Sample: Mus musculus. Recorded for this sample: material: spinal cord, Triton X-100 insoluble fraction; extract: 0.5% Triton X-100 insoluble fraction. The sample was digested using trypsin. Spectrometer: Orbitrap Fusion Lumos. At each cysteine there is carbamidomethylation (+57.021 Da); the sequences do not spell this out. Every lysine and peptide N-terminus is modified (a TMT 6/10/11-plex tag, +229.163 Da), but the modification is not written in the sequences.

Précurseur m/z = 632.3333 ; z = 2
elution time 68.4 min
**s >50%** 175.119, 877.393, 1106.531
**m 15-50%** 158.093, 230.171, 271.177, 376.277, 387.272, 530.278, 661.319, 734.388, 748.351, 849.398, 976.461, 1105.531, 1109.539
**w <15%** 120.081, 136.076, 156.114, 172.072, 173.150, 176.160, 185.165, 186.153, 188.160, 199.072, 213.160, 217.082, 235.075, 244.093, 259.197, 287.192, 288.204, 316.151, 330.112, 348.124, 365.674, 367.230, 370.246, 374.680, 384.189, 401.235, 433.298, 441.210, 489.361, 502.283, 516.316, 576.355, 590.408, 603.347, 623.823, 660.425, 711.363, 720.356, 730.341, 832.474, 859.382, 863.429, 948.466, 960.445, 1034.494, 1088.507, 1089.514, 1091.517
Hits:
- GNEMSEVLR 99%
Molecular formula: C49[13C]4H91N14[15N]O18S
Theoretical neutral mass: 1262.6492 Da
Precursor mass error: +2.3 ppm
Backbone bonds with an ion: 8 of 8
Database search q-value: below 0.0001
Organism: Mus musculus
Residues whose order the peaks leave open: none
Ions assigned: y1-NH3 = 158.093 | y1 = 175.119 | int VL-CO = 185.165 | int SE-H2O = 199.072 | int VL = 213.160 | int SE = 217.082 | cleaved tag = 230.171 | int NE = 244.093 | a1 = 259.197 | y2-NH3 = 271.177 | b1 = 287.192 | y2 = 288.204 | int SEV = 316.151 | int EMS-H2O = 330.112 | int EMS = 348.124 | y3-NH3 = 370.246 | y3 = 387.272 | b2 = 401.235 | a3 = 502.283 | y4 = 516.316 | b3 = 530.278 | y5 = 603.347 | parent-NH3++ = 623.823 | b4 = 661.319 | a5 = 720.356 | b5-H2O = 730.341 | y6 = 734.388 | b5 = 748.351 | a6 = 849.398 | b6-H2O = 859.382 | y7 = 863.429 | b6 = 877.393 | a7 = 948.466 | y8-NH3 = 960.445 | b7 = 976.461